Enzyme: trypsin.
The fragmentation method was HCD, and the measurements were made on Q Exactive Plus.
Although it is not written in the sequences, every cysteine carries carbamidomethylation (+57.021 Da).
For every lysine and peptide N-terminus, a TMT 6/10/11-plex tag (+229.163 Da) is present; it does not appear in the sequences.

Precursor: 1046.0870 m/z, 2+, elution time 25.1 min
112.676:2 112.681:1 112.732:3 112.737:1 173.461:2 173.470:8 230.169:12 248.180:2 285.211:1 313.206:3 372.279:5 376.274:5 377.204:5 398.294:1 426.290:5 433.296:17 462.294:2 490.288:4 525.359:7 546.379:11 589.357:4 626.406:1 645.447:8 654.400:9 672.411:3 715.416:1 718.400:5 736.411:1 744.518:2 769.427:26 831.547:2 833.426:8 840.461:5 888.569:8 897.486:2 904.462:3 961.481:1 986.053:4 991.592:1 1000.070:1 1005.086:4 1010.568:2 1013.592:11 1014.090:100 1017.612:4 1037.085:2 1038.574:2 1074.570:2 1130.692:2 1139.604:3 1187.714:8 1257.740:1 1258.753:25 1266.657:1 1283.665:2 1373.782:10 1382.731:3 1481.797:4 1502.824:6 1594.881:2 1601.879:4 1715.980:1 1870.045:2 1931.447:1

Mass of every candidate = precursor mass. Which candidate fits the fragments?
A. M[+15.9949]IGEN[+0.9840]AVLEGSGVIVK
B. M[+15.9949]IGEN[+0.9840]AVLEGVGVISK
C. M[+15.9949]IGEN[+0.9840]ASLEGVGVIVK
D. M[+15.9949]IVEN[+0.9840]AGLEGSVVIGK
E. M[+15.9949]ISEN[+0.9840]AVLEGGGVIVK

Option: D; peptide: M[+15.9949]IVEN[+0.9840]AGLEGSVVIGK. Count of matched b and y ions: 11 for A, 10 for B, 5 for C, 22 for D and 5 for E.

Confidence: 0.99
Assigned peaks: 230.169 [tag ion], 376.274 [y1], 377.204 [b1], 426.290 [b2-CH4SO], 433.296 [y2], 462.294 [a2], 490.288 [b2], 525.359 [b3-CH4SO], 546.379 [y3], 589.357 [b3], 645.447 [y4], 654.400 [b4-CH4SO], 718.400 [b4], 744.518 [y5], 769.427 [b5-CH4SO], 831.547 [y6], 833.426 [b5], 840.461 [b6-CH4SO], 888.569 [y7], 897.486 [b7-CH4SO], 904.462 [b6], 961.481 [b7], 1010.568 [b8-CH4SO], 1014.090 [parent-CH4SO++], 1017.612 [y8], 1037.085 [parent-H2O++], 1074.570 [b8], 1130.692 [y9], 1139.604 [b9-CH4SO], 1187.714 [y10], 1258.753 [y11], 1283.665 [b11-CH4SO], 1373.782 [y12], 1382.731 [b12-CH4SO], 1481.797 [b13-CH4SO], 1502.824 [y13], 1594.881 [b14-CH4SO], 1601.879 [y14]